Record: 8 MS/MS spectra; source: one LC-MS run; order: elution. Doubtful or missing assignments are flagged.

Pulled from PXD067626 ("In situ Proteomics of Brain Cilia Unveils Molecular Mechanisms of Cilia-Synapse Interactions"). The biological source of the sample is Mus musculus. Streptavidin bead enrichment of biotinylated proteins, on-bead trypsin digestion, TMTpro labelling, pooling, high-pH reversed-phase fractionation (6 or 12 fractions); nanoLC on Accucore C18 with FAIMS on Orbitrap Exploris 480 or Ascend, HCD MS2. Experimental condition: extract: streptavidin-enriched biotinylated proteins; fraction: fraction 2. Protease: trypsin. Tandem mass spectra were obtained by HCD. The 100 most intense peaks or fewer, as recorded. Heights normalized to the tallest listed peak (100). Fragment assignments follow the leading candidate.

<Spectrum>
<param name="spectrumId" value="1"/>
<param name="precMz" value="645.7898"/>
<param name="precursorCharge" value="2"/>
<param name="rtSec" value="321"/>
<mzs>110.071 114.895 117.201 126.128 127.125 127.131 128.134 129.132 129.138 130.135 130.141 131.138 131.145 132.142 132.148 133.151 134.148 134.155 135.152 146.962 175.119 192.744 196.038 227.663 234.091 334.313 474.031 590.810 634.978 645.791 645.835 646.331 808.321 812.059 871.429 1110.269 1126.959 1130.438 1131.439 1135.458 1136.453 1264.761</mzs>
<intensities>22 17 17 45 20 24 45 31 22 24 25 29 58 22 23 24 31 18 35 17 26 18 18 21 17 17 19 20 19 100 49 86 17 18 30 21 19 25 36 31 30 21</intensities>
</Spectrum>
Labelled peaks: none made
Candidate: unknown

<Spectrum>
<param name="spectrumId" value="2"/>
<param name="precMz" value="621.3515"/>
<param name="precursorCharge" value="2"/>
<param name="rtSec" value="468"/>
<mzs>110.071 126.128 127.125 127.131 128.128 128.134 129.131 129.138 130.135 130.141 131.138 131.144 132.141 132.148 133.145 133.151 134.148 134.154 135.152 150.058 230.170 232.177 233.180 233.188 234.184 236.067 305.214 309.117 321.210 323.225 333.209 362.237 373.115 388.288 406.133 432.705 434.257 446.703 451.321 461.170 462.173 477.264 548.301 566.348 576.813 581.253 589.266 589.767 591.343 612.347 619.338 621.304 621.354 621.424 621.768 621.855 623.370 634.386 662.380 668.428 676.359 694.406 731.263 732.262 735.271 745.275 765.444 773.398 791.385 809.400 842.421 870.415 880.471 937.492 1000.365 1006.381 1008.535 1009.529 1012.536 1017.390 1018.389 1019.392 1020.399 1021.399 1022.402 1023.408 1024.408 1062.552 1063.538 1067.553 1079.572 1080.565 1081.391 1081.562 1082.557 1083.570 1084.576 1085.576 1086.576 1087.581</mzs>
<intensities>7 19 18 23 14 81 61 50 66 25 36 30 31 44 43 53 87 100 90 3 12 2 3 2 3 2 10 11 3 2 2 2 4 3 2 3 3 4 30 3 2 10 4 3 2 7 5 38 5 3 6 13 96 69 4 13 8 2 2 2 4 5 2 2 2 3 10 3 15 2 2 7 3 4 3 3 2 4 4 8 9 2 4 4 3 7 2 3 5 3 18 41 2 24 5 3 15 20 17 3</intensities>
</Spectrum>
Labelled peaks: 451.321: y1 +K(+304.21), 566.348: y2 +D, 623.370: y3 +G, 694.406: y4 +A, 765.444: y5 +A, 880.471: y6 +D, 362.237: b1 +(+304.21)-G, 477.264: b2 +D, 548.301: b3 +A, 619.338: b4 +A, 676.359: b5 +G, 791.385: b6 +D, 591.343: a4, 612.347: prec-H2O²⁺, 621.354: prec²⁺, 305.214: whole tag, 126.128: tag reporter, 127.125: tag reporter, 127.131: tag reporter, 128.128: tag reporter, 128.134: tag reporter, 129.131: tag reporter, 129.138: tag reporter, 130.135: tag reporter, 130.141: tag reporter, 131.138: tag reporter, 131.144: tag reporter, 132.141: tag reporter, 132.148: tag reporter, 133.145: tag reporter, 133.151: tag reporter, 134.148: tag reporter, 134.154: tag reporter, 135.152: tag reporter, 621.855: prec²⁺ iso1
Candidate: (+304.21)-GDAAGDK(+304.21) (prob. 0.99)

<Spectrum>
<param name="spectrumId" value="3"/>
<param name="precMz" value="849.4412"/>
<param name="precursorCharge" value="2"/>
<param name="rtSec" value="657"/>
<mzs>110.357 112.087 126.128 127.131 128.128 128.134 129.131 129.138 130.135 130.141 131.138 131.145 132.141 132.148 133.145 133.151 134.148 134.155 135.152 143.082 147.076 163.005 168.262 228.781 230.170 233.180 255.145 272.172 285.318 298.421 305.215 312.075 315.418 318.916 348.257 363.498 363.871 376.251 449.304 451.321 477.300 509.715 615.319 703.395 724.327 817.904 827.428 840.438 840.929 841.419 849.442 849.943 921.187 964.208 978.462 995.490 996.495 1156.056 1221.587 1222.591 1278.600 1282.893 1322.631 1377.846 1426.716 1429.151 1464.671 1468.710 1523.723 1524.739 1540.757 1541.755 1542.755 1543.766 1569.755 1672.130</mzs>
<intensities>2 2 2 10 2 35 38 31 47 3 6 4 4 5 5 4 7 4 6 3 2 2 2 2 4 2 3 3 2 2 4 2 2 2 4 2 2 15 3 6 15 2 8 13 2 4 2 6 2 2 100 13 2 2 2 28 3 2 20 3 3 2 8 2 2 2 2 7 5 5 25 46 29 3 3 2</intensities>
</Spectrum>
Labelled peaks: 272.172: y2 +PR, 615.319: y6, 841.419: y8 +PE, 995.490: y10 +PG, 1221.587: y12 +PE, 1322.631: y13 +T, 376.251: b1 +(+304.21)-A, 477.300: b2 +T, 703.395: b4 +PE, 1426.716: b12, 255.145: y2-NH3, 978.462: y10-NH3, 348.257: a1, 449.304: a2, 840.438: prec-H2O²⁺, 840.929: prec-NH3²⁺, 849.442: prec²⁺, 112.087: imm R-NH3, 305.215: whole tag, 126.128: tag reporter, 127.131: tag reporter, 128.128: tag reporter, 128.134: tag reporter, 129.131: tag reporter, 129.138: tag reporter, 130.135: tag reporter, 130.141: tag reporter, 131.138: tag reporter, 131.145: tag reporter, 132.141: tag reporter, 132.148: tag reporter, 133.145: tag reporter, 133.151: tag reporter, 134.148: tag reporter, 134.155: tag reporter, 135.152: tag reporter, 849.943: prec²⁺ iso1, 996.495: y10 iso1, 1222.591: y12 iso1
Candidate: (+304.21)-ATPEPGPESGQAPR (prob. 0.85)

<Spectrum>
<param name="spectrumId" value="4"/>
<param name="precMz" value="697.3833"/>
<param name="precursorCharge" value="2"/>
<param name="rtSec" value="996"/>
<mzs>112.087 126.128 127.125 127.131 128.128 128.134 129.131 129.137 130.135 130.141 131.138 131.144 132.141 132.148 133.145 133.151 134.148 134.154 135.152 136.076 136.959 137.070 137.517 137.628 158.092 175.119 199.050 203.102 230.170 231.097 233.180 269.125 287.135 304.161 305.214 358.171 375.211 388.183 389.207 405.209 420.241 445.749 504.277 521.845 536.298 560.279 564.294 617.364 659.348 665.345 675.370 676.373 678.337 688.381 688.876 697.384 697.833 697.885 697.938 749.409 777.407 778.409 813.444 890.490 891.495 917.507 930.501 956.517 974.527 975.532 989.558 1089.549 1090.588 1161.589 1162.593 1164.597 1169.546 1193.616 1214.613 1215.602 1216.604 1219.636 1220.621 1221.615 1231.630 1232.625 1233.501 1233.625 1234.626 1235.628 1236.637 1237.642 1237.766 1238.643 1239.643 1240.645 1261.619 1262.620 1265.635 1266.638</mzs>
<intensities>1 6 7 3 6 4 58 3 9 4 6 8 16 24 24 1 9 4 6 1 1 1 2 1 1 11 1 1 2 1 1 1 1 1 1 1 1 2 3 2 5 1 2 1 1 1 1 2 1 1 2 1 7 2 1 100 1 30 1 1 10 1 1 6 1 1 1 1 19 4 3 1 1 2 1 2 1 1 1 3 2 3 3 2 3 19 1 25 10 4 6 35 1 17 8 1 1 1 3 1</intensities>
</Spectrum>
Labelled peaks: 175.119: y1 +R, 304.161: y2 +E, 405.209: y3 +T, 504.277: y4 +V, 617.364: y5 +I, 917.507: y8 +SNV, 974.527: y9 +G, 420.241: b1 +(+304.21)-D, 564.294: b3 +GS, 678.337: b4 +N, 777.407: b5 +V, 890.490: b6 +I, 989.558: b7 +V, 158.092: y1-NH3, 287.135: y2-NH3, 388.183: y3-NH3, 813.444: y7-NH3, 956.517: y9-H2O, 536.298: a3, 749.409: a5, 688.381: prec-H2O²⁺, 697.384: prec²⁺, 358.171: internal-GSNV, 112.087: imm R-NH3, 305.214: whole tag, 126.128: tag reporter, 127.125: tag reporter, 127.131: tag reporter, 128.128: tag reporter, 128.134: tag reporter, 129.131: tag reporter, 129.137: tag reporter, 130.135: tag reporter, 130.141: tag reporter, 131.138: tag reporter, 131.144: tag reporter, 132.141: tag reporter, 132.148: tag reporter, 133.145: tag reporter, 133.151: tag reporter, 134.148: tag reporter, 134.154: tag reporter, 135.152: tag reporter, 697.885: prec²⁺ iso1, 778.409: b5 iso1, 891.495: b6 iso1, 975.532: y9 iso1
Candidate: (+304.21)-DGSNVIVTER (prob. 0.99)

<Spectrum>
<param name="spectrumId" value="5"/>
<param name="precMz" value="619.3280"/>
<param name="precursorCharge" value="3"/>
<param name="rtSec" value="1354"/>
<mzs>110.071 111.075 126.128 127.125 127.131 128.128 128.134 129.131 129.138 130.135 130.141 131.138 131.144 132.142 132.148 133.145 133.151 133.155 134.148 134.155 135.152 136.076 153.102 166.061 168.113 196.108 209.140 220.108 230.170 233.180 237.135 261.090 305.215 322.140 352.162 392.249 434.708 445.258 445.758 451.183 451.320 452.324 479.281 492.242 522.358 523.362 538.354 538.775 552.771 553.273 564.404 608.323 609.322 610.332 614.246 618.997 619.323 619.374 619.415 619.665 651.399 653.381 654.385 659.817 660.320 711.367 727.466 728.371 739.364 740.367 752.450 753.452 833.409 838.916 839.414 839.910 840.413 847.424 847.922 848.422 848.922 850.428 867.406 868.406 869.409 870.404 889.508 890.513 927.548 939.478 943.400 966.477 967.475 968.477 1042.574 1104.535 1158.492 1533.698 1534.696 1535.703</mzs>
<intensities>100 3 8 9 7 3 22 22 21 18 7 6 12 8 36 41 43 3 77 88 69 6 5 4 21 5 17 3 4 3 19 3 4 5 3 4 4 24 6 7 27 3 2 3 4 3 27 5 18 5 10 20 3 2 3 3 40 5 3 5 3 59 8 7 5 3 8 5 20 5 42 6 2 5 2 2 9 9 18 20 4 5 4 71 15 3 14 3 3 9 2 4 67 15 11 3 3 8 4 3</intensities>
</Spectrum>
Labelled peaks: 451.320: y1 +K(+304.21), 538.354: y2 +S, 653.381: y3 +D, 752.450: y4 +V, 889.508: y5 +H, 445.258: y5²⁺, 392.249: b1 +(+304.21)-S, 479.281: b2 +S, 608.323: b3 +E, 739.364: b4 +M, 868.406: b5 +E, 967.475: b6 +V, 1104.535: b7 +H, 552.771: b7²⁺, 659.817: b9²⁺ +VD, 711.367: a4, 840.413: a5, 939.478: a6, 209.140: internal-VH-CO, 237.135: internal-VH, 261.090: internal-EM, 352.162: internal-HVD, 110.071: imm H, 305.215: whole tag, 126.128: tag reporter, 127.125: tag reporter, 127.131: tag reporter, 128.128: tag reporter, 128.134: tag reporter, 129.131: tag reporter, 129.138: tag reporter, 130.135: tag reporter, 130.141: tag reporter, 131.138: tag reporter, 131.144: tag reporter, 132.142: tag reporter, 132.148: tag reporter, 133.145: tag reporter, 133.151: tag reporter, 133.155: tag reporter, 134.148: tag reporter, 134.155: tag reporter, 135.152: tag reporter, 111.075: imm H iso1, 445.758: y5²⁺ iso1, 452.324: y1 iso1, 553.273: b7²⁺ iso1, 609.322: b3 iso1, 654.385: y3 iso1, 660.320: b9²⁺ iso1, 740.367: b4 iso1, 753.452: y4 iso1, 869.409: b5 iso1, 870.404: b5 iso2, 890.513: y5 iso1, 968.477: b6 iso1
Candidate: (+304.21)-SSEMEVHVDSK(+304.21) (prob. 0.99)

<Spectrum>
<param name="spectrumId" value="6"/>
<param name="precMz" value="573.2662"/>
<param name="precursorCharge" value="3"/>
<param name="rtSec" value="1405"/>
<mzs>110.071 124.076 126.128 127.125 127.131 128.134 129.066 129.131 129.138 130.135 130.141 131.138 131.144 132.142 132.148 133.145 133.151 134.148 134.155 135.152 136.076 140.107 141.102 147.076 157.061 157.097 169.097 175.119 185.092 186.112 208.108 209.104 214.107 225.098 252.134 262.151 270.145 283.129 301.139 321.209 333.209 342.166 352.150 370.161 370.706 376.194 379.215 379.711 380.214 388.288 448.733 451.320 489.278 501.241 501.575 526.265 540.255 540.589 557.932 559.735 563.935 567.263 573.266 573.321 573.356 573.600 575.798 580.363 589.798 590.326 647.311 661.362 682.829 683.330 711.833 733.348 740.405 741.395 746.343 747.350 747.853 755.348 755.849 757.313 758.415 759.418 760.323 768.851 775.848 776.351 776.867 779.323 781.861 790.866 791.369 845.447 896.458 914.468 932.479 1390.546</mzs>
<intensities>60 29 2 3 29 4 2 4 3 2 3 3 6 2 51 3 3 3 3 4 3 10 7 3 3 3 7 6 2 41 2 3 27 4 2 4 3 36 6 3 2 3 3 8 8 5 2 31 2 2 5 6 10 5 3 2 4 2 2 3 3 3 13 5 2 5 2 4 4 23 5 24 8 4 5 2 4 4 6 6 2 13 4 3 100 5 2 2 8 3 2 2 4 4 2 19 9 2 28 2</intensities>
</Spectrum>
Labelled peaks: none made
Candidate: no confident match

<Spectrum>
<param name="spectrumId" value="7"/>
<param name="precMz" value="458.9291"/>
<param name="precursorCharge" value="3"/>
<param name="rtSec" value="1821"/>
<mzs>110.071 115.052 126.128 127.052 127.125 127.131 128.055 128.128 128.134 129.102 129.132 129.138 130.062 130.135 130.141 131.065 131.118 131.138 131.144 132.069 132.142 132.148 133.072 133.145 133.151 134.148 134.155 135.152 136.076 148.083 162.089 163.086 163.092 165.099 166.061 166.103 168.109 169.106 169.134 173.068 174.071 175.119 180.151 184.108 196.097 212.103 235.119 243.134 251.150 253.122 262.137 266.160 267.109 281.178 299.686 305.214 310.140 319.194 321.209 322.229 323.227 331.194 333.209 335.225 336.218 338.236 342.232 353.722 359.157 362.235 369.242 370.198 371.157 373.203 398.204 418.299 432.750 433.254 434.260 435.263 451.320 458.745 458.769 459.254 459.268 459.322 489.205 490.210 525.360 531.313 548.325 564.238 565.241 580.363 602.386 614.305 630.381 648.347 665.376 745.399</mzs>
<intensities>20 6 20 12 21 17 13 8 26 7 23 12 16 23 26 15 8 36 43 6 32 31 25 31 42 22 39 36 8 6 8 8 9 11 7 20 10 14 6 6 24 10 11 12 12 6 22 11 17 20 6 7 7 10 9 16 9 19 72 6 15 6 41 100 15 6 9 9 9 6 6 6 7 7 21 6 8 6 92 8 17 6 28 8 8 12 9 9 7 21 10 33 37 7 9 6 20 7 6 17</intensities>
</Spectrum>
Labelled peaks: 398.204: y3 +HEL, 648.347: y5 +HL, 745.399: y6 +P, 373.203: y6²⁺, 434.260: b1 +(+304.21)-E, 531.313: b2 +P, 630.381: b3 +V, 432.750: b5²⁺ +PH, 243.134: y2-H2O, 602.386: a3, 614.305: internal-PHLHE, 110.071: imm H, 305.214: whole tag, 126.128: tag reporter, 127.125: tag reporter, 127.131: tag reporter, 128.128: tag reporter, 128.134: tag reporter, 129.132: tag reporter, 129.138: tag reporter, 130.135: tag reporter, 130.141: tag reporter, 131.138: tag reporter, 131.144: tag reporter, 132.142: tag reporter, 132.148: tag reporter, 133.145: tag reporter, 133.151: tag reporter, 134.148: tag reporter, 134.155: tag reporter, 135.152: tag reporter, 433.254: b5²⁺ iso1, 435.263: b1 iso1
Candidate: (+304.21)-EPVPHLHEL (prob. 0.98)

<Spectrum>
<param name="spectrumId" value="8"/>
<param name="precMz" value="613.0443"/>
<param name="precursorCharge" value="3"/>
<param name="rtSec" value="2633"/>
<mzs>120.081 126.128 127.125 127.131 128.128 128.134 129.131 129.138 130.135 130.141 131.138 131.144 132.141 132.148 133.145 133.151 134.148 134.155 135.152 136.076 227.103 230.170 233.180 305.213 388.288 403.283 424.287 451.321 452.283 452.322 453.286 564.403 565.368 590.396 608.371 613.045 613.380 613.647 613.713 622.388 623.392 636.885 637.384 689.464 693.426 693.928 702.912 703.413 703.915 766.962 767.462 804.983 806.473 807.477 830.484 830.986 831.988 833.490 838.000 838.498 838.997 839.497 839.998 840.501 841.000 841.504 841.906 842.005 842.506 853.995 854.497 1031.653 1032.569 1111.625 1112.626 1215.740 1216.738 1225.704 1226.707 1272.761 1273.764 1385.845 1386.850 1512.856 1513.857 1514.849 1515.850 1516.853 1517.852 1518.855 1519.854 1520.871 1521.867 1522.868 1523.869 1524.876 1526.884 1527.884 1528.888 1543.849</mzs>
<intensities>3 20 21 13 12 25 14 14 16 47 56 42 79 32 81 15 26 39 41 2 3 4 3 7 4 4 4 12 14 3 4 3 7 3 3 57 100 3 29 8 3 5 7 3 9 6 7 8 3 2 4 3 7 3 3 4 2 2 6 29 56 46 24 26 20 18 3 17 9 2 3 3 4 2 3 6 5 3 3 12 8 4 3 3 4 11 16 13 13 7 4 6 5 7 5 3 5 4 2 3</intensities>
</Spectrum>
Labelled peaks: 451.321: y1 +K(+304.21), 403.283: y4²⁺ +VVR, 1031.653: y6 +PE, 1215.740: y8 +PS, 608.371: y8²⁺, 1272.761: y9 +G, 636.885: y9²⁺, 1385.845: y10 +I, 693.426: y10²⁺, 452.283: b1 +(+304.21)-F, 565.368: b2 +I, 622.388: b3 +G, 806.473: b5 +PS, 1032.569: b7 +PE, 590.396: y2-NH3, 689.464: y3-NH3, 424.287: a1, 613.045: prec³⁺, 120.081: imm F, 305.213: whole tag, 126.128: tag reporter, 127.125: tag reporter, 127.131: tag reporter, 128.128: tag reporter, 128.134: tag reporter, 129.131: tag reporter, 129.138: tag reporter, 130.135: tag reporter, 130.141: tag reporter, 131.138: tag reporter, 131.144: tag reporter, 132.141: tag reporter, 132.148: tag reporter, 133.145: tag reporter, 133.151: tag reporter, 134.148: tag reporter, 134.155: tag reporter, 135.152: tag reporter, 452.322: y1 iso1, 453.286: b1 iso1, 613.380: prec³⁺ iso1, 613.713: prec³⁺ iso2, 623.392: b3 iso1, 637.384: y9²⁺ iso1, 693.928: y10²⁺ iso1, 807.477: b5 iso1, 1216.738: y8 iso1, 1273.764: y9 iso1, 1386.850: y10 iso1
Candidate: (+304.21)-FIGPSPEVVRK(+304.21) (prob. 0.99)